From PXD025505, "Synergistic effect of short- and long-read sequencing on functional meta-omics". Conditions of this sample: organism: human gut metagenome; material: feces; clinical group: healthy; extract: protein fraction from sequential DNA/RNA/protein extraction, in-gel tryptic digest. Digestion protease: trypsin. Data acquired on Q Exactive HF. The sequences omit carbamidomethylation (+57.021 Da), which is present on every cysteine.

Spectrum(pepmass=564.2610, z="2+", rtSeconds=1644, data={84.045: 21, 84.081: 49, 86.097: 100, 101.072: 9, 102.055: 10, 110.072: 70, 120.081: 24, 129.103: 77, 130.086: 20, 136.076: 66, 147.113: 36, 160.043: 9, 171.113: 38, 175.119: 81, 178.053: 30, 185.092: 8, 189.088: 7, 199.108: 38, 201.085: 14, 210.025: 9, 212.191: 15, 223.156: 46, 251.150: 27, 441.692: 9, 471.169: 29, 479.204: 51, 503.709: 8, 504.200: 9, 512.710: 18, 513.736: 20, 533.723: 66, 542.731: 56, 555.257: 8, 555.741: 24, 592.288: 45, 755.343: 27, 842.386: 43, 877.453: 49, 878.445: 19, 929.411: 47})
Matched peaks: 86.097 Imm-L/I, 136.076 Imm-Y, 171.113 a2, 175.119 y1, 185.092 internal PS, 199.108 b2, 479.204 y4, 513.736 y9^2, 555.257 precursor-18^2, 555.741 precursor-17^2, 592.288 y5, 755.343 y6, 842.386 y7, 929.411 y8
Best candidate: TPSSYLGSCR
Confidence: 99%
Mods: only the fixed ones | Formula: C46H74N14O17S | Calculated monoisotopic mass: 1126.5077 Da | Share of listed intensity explained: 45% | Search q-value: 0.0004